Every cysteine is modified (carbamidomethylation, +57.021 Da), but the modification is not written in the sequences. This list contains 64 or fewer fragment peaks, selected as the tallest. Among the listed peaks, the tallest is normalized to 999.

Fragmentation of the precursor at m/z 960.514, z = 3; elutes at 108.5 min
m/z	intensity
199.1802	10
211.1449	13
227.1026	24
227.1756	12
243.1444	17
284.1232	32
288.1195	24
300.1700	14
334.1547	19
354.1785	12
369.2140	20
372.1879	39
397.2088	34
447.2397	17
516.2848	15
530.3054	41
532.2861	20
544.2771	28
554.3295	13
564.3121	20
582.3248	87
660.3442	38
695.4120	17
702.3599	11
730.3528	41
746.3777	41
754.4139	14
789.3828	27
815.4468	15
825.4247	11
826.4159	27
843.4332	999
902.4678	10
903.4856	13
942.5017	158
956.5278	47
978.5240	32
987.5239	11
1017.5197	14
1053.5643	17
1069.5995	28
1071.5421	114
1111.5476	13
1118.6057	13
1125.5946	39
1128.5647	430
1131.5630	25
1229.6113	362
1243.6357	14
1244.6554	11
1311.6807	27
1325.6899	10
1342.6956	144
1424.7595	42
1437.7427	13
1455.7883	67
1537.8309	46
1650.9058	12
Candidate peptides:
* GGKEPLPEGLFWLLLTGEVPSEQQVR (confident)
Modified residues: none
Elemental formula: C132H207N33O39
Monoisotopic mass: 2878.5229 Da
Matched intensity: 87%
Cleavages seen: 15 of 25
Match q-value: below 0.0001
Taxon: Sordaria macrospora
Residues whose order the peaks leave open: G1-K3, P5-L6, P7-L10, S21-E22, Q23-R26
Annotation: y7 (843.4332), y10 (1128.5647), y11 (1229.6113), y8 (942.5017), y12 (1342.6956), y9 (1071.5421), b6 (582.3248), y13 (1455.7883), b14 (1537.8309), b13 (1424.7595), y4 (530.3054), y6 (746.3777), int(PEGLFW) (730.3528), b4 (372.1879), b11 (1125.5946), int(LPEG) (397.2088), int(PEG) (284.1232), b10 (978.5240), int(PEGLF) (544.2771), b12 (1311.6807), int(TGE) (288.1195), int(EP) (227.1026), b6-H2O (564.3121), int(FW) (334.1547), b3 (243.1444), int(LFW) (447.2397), int(WL) (300.1700), y10-NH3 (1111.5476), a6 (554.3295), int(PL) (211.1449), b4-H2O (354.1785), int(LL) (227.1756), y7-H2O (825.4247), int(LL-CO) (199.1802)

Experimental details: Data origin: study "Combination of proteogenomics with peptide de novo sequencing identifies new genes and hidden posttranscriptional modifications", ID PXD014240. The sample was obtained from Sordaria macrospora. Experimental condition: strain: R19027 (wild type); genotype: wild type; genome: PRJNA391581; material: mycelium; time: 7 days; medium: BMM liquid medium; method: trypsin digestion, pH 8. The proteins had been digested by trypsin.